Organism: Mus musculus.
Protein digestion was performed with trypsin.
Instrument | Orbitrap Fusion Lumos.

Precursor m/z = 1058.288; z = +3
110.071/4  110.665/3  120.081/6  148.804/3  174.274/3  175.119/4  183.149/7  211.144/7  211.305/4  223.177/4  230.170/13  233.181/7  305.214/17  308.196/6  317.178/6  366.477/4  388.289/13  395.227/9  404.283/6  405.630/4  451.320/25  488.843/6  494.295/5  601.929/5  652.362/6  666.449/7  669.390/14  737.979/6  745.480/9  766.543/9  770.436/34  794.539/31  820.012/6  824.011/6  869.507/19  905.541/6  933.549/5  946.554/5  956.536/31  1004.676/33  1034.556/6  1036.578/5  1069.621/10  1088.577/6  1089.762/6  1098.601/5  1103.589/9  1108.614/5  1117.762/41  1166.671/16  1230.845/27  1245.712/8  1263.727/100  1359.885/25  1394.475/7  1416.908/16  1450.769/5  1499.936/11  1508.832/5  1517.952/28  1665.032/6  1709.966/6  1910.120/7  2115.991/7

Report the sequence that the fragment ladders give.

For precursor m/z 1058.288 and charge 3+: neutral mass 3171.842 Da.

y ladder from the C-terminus, baseline water + proton = 19.018:
y1 451.320: +432.302 = K(+304.21)
y(n) 669.390: +218.070 = possibly A + M(+15.99), or M + S
y(n) 770.436: +101.046 = T
y(n) 869.507: +99.071 = V
y(n) 956.536: +87.029 = S
y(n) 1069.621: +113.085 = L/I
y(n) 1166.671: +97.050 = P
y(n) 1263.727: +97.056 = P
y(n) 1508.832: +245.105 = an unassigned stretch
Mass difference, last y ion to MH+: 1664.02 = an unassigned stretch

b series, read from the N-terminus, beginning at a proton (1.007):
b2 794.539: +793.532 = possibly G + K(+304.21), after taking off the terminal +304.21
b4 1004.676: +210.137 = possibly L/I + P
b5 1117.762: +113.086 = L/I
b6 1230.845: +113.083 = L/I
b7 1359.885: +129.040 = E
b8 1416.908: +57.023 = G
b9 1517.952: +101.044 = T
b10 1665.032: +147.080 = F
b(n) 1910.120: +245.088 = possibly M + N

These singly charged ions give only part of the sequence: (793.532 Da)(210.137 Da)LLEGTF(245.088 Da)PPLSVT(218.070 Da)K[TMTpro]. L = Leu or Ile.

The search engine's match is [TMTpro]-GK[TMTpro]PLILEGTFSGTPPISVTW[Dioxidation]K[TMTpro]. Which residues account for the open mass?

The gap of 793.532 is [TMTpro]-GK[TMTpro], calculated 793.531.
The gap of 210.137 is PL, calculated 210.137.
The gap of 245.088 is SGT, calculated 245.101.
The gap of 218.070 is W[Dioxidation], calculated 218.069.
Its calculated mass is 3171.837 Da, and the precursor gives 3171.842.

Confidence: fairly confident, 90%
What each peak is: [(451.320, "y1"), (669.390, "y2"), (770.436, "y3"), (869.507, "y4"), (956.536, "y5"), (1069.621, "y6"), (1166.671, "y7"), (1263.727, "y8"), (1508.832, "y11"), (794.539, "b2"), (1004.676, "b4"), (1117.762, "b5"), (1230.845, "b6"), (1359.885, "b7"), (1416.908, "b8"), (1517.952, "b9"), (1665.032, "b10"), (1910.120, "b13"), (652.362, "y2-NH3"), (1245.712, "y8-H2O"), (1499.936, "b9-H2O"), (824.011, "b10-H2O^2+"), (946.554, "b13-H2O^2+"), (766.543, "a2"), (1089.762, "a5"), (183.149, "int. PL-CO"), (211.144, "int. PL"), (308.196, "int. PPI"), (395.227, "int. PPIS"), (494.295, "int. PPISV"), (120.081, "F immonium"), (305.214, "intact tag")]